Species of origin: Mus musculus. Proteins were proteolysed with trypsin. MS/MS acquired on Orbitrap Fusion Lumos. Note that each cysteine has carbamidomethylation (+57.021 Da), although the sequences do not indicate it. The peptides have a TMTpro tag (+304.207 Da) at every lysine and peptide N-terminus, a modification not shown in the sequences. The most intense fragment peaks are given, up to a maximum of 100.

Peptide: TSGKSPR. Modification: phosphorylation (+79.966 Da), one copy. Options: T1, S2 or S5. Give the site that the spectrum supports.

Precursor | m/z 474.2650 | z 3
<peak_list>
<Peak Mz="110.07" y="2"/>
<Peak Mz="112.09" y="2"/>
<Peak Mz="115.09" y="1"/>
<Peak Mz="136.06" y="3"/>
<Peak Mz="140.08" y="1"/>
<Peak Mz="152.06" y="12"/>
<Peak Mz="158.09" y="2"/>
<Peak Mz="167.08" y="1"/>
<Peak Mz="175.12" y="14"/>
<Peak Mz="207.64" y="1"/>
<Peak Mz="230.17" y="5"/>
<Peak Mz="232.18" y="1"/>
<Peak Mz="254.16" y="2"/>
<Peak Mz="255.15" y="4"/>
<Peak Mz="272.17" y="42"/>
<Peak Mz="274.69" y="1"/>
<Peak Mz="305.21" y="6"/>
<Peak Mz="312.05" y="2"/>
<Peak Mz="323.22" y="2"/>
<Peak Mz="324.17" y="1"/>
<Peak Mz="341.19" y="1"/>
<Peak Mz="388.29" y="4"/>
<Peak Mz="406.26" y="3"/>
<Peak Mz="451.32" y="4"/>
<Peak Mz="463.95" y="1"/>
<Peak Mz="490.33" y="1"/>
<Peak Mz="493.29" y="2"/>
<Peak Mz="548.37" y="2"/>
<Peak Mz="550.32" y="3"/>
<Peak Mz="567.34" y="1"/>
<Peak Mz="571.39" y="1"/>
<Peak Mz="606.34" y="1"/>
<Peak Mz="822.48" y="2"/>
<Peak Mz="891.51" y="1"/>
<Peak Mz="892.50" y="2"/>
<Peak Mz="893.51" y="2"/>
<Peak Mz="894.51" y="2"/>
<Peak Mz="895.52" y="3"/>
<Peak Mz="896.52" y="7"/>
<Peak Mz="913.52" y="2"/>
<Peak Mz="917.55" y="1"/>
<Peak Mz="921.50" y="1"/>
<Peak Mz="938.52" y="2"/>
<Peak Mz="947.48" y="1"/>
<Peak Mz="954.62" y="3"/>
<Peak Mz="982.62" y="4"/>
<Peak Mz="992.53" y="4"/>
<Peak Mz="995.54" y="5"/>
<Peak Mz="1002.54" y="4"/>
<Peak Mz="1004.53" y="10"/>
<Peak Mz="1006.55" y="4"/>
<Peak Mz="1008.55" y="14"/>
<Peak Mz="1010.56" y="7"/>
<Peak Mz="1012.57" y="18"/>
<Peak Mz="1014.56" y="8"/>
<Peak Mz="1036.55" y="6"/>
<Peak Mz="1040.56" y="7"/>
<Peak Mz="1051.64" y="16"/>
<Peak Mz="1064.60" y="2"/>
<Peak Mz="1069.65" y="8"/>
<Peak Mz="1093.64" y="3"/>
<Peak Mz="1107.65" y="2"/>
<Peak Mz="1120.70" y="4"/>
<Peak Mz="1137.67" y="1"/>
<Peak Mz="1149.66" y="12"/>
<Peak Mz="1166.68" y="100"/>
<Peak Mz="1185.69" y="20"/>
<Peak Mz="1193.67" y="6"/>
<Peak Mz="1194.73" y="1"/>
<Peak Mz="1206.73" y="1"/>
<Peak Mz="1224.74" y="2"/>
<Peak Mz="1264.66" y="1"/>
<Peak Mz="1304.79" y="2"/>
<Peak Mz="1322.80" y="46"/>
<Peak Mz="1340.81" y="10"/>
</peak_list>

Ion(s) b2 at 493.29, b3 at 550.32 and b4 at 982.62: match for S5, no match for S2. The modification must be on S5, not on T1, to fit b1 at 406.26, b3 at 550.32 and b4 at 982.62. With the modification at S5, the peptide reads TSGKS[+79.9663]PR.

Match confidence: 99%
Marked peaks: 175.12 = y1 | 272.17 = y2 | 406.26 = b1 | 493.29 = b2 | 550.32 = b3 | 982.62 = b4 | 158.09 = y1-NH3 | 254.16 = y2-H2O | 255.15 = y2-NH3 | 341.19 = y3-H3PO4 | 917.55 = y6-H3PO4 | 1051.64 = b5-H3PO4 | 954.62 = a4 | 112.09 = imm(R-NH3) | 305.21 = whole tag